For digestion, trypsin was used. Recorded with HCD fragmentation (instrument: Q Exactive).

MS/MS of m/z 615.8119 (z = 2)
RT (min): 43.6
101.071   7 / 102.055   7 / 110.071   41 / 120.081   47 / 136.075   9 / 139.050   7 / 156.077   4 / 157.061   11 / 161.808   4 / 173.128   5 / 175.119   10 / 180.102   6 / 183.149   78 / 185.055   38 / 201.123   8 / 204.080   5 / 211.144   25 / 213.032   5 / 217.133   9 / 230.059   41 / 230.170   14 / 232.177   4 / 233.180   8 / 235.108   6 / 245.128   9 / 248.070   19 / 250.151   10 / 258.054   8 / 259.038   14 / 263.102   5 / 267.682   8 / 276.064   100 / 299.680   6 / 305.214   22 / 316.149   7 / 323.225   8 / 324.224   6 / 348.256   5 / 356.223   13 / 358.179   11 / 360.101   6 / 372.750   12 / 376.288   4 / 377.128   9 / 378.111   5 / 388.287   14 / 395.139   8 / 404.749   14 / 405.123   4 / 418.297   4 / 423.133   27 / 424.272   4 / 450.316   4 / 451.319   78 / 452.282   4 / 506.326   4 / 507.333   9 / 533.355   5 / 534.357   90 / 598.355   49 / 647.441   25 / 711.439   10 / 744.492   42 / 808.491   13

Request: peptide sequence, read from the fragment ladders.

The neutral mass calculated from the precursor m/z 615.8119 and charge 2+ is 1229.609 Da.

y-ion series, C-terminus onward, starting at 19.018 (water plus a proton):
y1 451.319: +432.301 = K(+304.21)
y2 598.355: +147.036 = M(+15.99)
y3 711.439: +113.084 = L/I
y4 808.491: +97.052 = P
Step from the final y ion to the whole peptide (MH+): 422.13 = a gap, not read here

For the b series, read from the N-terminus and start from a proton (1.007):
b2 276.064: +275.057 = a mass that would fit C(+57.02) + D
b3 423.133: +147.069 = F

Combined: [275.057]FPLM(ox)K(tmtpro). These steps give only the mass of each gap. I and L are not distinguished.

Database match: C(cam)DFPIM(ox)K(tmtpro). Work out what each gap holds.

275.057 Da is C(cam)D, whose residues add up to 275.058.
Whole peptide: calculated 1229.611 Da, measured 1229.609.

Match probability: 0.99
Fragment assignments: 276.064 is b2, 534.357 is y2-64, 451.319 is y1, 598.355 is y2, 120.081 is Imm-F, 744.492 is y4-64, 423.133 is b3, 647.441 is y3-64, 305.214 is intact tag, 248.070 is a2, 404.749 is y4^2, 808.491 is y4, 372.750 is y4-64^2, 358.179 is internal PIM(ox), 711.439 is y3, 395.139 is a3, 258.054 is b2-18, 405.123 is b3-18